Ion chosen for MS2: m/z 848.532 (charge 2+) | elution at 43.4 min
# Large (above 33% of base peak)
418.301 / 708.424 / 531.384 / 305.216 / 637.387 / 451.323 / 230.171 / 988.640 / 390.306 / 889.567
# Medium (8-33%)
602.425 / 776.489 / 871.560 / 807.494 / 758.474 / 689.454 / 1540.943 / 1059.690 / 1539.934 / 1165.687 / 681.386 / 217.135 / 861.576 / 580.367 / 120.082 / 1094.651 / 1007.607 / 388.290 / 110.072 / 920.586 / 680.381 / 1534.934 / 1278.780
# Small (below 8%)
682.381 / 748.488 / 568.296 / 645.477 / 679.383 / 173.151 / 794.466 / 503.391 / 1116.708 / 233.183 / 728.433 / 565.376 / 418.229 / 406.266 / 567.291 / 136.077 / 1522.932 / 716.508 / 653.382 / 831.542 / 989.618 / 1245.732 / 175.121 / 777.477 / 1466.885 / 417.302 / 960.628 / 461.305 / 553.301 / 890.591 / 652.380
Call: (tmtpro)-LIASSLVAGEK(tmtpro)
Probability correct: 0.99
Molecular formula: C64[13C]14H136N14[15N]4O22 | Monoisotopic mass: 1695.0428 Da | Intensity explained: 70% | Cleavages seen: 10 of 10 | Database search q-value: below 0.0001 | Protein match: GTPase-activating protein and VPS9 domain-containing protein 1 (Gapvd1, Q6PAR5) | Taxon: Mus musculus | Precursor neutral mass: 1695.049 Da | Residues the ladder does not order: none
Matched peaks: 451.323 y(1); 580.367 y(2); 637.387 y(3); 708.424 y(4); 807.494 y(5); 920.586 y(6); 1007.607 y(7); 1094.651 y(8); 1165.687 y(9); 1278.780 y(10); 418.301 b(1); 531.384 b(2); 602.425 b(3); 689.454 b(4); 776.489 b(5); 889.567 b(6); 988.640 b(7); 1059.690 b(8); 1116.708 b(9); 1245.732 b(10); 989.618 y(7)-H2O; 758.474 b(5)-H2O; 871.560 b(6)-H2O; 390.306 a(1); 503.391 a(2); 861.576 a(6); 305.216 whole tag

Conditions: The sample derives from Mus musculus. Experimental condition: material: medial prefrontal cortex. Cleaved with trypsin. Instrument | Orbitrap Fusion Lumos.